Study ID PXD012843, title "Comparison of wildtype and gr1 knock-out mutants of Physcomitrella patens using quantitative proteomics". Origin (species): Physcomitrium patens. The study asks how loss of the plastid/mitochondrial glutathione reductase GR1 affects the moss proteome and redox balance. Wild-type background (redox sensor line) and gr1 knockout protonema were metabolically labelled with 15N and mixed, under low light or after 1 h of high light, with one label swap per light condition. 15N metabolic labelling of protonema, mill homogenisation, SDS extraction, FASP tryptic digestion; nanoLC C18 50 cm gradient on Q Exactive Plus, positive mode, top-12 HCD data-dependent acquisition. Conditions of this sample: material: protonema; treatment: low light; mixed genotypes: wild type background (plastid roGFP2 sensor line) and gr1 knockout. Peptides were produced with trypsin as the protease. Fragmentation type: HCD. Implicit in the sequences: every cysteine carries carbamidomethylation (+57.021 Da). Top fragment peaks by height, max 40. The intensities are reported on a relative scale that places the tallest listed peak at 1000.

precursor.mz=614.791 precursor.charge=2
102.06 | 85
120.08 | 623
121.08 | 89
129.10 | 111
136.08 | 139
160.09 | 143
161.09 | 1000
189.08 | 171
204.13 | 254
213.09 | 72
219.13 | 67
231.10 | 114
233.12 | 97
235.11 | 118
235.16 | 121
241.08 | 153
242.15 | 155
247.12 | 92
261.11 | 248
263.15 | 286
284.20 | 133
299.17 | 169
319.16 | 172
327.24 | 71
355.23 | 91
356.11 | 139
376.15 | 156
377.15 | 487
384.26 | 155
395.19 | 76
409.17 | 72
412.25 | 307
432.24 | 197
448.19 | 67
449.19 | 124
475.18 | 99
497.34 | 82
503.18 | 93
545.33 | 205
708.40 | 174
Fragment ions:
204.13 → y_2 +GK
319.16 → y_3 +D
432.24 → y_4 +L
545.33 → y_5 +L
708.40 → y_6 +Y
129.10 → y_1-H2O
241.08 → b_2-H2O
356.11 → b_3-H2O
503.18 → b_4-H2O
102.06 → a_1
231.10 → a_2
120.08 → immonium F
136.08 → immonium Y
Best candidate: EEDFYLLDGK
Estimated probability: 0.99
Mods: none
Formula: C56H81N11O20
Share of listed intensity explained: 34%
Bond coverage: 5 of 9
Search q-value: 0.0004
Stretches of unproven order: E1-F4, G9-K10